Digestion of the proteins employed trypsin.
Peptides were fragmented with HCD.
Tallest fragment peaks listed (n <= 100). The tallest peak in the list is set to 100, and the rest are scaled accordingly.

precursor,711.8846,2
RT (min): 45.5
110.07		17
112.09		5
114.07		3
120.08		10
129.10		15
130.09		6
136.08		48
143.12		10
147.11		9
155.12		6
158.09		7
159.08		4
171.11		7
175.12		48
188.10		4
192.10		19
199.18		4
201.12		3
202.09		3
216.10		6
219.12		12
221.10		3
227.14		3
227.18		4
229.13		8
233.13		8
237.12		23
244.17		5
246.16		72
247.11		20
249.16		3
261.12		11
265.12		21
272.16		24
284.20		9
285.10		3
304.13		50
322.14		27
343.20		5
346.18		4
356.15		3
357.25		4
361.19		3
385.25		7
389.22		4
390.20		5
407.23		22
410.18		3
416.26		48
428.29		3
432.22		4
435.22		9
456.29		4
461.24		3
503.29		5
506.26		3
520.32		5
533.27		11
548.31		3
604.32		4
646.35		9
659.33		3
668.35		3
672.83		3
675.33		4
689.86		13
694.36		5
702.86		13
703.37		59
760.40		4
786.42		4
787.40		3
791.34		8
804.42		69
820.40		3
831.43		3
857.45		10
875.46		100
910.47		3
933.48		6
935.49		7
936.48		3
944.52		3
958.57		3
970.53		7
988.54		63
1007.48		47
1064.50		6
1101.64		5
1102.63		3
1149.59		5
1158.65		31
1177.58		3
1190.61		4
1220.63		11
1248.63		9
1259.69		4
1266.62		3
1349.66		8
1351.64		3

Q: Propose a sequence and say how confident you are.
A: YTGLLATGLTADAR
Confidence: confident

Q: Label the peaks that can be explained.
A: 112.09: imm(R-NH3) | 136.08: imm(Y) | 143.12: internal GL-CO | 158.09: y1-NH3 | 159.08: internal TG | 171.11: internal GL | 175.12: y1 | 199.18: internal LL-CO | 227.18: internal LL | 229.13: y2-NH3 | 237.12: a2 | 246.16: y2 | 247.11: b2-H2O | 265.12: b2 | 272.16: internal TGL | 284.20: internal GLL | 304.13: b3-H2O | 322.14: b3 | 361.19: y3 | 385.25: internal TGLL | 407.23: a4 | 432.22: y4 | 435.22: b4 | 520.32: a5 | 533.27: y5 | 548.31: b5 | 646.35: y6 | 703.37: y7 | 786.42: y8-H2O | 787.40: y8-NH3 | 804.42: y8 | 857.45: y9-H2O | 875.46: y9 | 970.53: y10-H2O | 988.54: y10 | 1158.65: y12 | 1259.69: y13

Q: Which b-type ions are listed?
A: b2, b3, b4 and b5.

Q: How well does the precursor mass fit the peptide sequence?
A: Against the calculated m/z of 711.8830, the error is +2.3 ppm.